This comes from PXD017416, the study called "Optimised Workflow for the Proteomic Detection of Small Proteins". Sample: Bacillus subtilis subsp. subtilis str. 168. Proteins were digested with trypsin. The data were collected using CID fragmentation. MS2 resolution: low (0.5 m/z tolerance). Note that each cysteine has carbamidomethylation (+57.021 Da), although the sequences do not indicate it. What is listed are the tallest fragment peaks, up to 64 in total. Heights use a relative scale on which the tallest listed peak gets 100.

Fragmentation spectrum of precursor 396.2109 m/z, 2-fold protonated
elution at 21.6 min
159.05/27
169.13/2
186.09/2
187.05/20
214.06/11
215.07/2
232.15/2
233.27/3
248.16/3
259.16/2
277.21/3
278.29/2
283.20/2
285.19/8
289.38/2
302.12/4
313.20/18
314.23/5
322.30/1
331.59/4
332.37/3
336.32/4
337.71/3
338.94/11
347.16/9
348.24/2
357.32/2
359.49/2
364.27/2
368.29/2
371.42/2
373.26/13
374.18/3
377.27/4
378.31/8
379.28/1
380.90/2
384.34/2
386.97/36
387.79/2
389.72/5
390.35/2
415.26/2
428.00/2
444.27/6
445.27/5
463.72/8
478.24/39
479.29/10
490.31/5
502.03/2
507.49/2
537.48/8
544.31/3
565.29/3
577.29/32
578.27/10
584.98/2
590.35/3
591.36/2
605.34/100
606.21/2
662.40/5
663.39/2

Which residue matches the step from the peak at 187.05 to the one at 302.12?
The gap amounts to 115.07; the matching residue is aspartate (D) at residue mass 115.03.

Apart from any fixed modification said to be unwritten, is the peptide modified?
No.

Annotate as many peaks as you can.
248.16  y2 +TK
377.27  y3 +E
490.31  y4 +I
605.34  y5 +D
187.05  b2 +SV
302.12  b3 +D
415.26  b4 +I
544.31  b5 +E
159.05  a2
386.97  precursor-H2O(2+)
606.21  y5+i

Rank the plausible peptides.
SVDIETK [0.90]